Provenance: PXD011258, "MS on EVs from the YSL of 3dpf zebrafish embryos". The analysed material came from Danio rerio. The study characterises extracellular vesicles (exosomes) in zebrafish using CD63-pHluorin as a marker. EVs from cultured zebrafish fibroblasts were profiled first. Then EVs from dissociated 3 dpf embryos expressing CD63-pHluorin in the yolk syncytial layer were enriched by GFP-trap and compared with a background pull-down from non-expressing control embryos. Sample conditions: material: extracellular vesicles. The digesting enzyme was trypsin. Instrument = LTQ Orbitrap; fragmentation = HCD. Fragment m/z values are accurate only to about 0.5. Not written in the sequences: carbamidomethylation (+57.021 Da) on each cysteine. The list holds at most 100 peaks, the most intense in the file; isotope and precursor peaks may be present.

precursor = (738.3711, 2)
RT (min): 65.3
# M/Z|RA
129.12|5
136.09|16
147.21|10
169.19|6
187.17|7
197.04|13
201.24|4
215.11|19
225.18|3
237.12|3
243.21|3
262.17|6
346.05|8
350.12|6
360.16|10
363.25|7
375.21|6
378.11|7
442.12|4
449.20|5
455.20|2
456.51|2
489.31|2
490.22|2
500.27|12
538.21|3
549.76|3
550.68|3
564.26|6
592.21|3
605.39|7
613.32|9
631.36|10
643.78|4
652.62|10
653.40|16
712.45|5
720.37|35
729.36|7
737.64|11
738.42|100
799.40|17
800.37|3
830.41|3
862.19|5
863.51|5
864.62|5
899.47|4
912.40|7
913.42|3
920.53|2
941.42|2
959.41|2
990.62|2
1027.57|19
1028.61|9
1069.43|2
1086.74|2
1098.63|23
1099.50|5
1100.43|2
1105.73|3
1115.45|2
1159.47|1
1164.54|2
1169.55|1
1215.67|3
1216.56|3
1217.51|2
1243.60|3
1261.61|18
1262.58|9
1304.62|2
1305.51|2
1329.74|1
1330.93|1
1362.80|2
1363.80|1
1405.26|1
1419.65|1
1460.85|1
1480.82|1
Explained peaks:
y1 +K: 147.21
y3 +SE: 363.25
y4 +H: 500.27
y5 +L: 613.32
y6 +V: 712.45
y7 +S: 799.40
y8 +L: 912.40
y9 +D: 1027.57
y10 +A: 1098.63
y10^2: 549.76
y11 +Y: 1261.61
y11^2: 631.36
y12 +T: 1362.80
b2 +[+42.0106]-AT: 215.11
b3 +Y: 378.11
b4 +A: 449.20
b5 +D: 564.26
b8 +LSV: 863.51
b12: 1329.74
y1-H2O: 129.12
y11-H2O: 1243.60
b2-H2O: 197.04
b3-H2O: 360.16
a2: 187.17
a3: 350.12
prec-H2O^2: 729.36
immonium Y: 136.09
y7 13C: 800.37
y8 13C: 913.42
y9 13C: 1028.61
y10 13C: 1099.50
y11 13C: 1262.58
b12 13C: 1330.93
y12 13C: 1363.80
Peptide call: [+42.0106]-ATYADLSVLHSEK
Est. probability: 85%
Could also be: another sequence or form 15%
Theoretical neutral mass: 1474.7304 Da
Precursor error: -1.8 ppm
Bonds covered: 11 of 12
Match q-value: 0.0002
Source protein: Embryonic 1 beta-globin (hbbe1.3, O93548)
Organism: Danio rerio